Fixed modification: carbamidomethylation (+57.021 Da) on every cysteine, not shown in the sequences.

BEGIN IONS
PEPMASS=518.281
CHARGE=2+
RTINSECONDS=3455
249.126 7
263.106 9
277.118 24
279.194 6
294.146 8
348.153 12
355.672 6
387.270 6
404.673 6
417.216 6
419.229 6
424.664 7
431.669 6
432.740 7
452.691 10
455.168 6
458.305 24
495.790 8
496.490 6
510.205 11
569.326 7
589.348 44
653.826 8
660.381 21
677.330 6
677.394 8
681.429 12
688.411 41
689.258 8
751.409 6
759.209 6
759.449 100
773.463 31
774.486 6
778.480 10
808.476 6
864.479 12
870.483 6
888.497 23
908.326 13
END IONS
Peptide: FEAVMAVLR
Certainty: confident, 99%
Modified residues: none; Explained intensity: 52%; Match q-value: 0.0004; Source protein: Uncharacterized aarF domain-containing protein kinase 5 (ADCK5, Q3MIX3); Measured neutral mass: 1034.547 Da; Order not fixed by the main ion series: V7-R9
Explained peaks: 249.13 = a_2 | 277.12 = b_2 | 348.15 = b_3 | 387.27 = y_3 | 458.31 = y_4 | 589.35 = y_5 | 688.41 = y_6 | 759.45 = y_7 | 870.48 = y_8-H2O | 888.50 = y_8

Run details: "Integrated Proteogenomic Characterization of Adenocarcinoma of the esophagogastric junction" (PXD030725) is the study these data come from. Source species: Homo sapiens. The sample: material: esophagogastric junction tissue. The enzyme used for digestion was trypsin. Run on autoflex.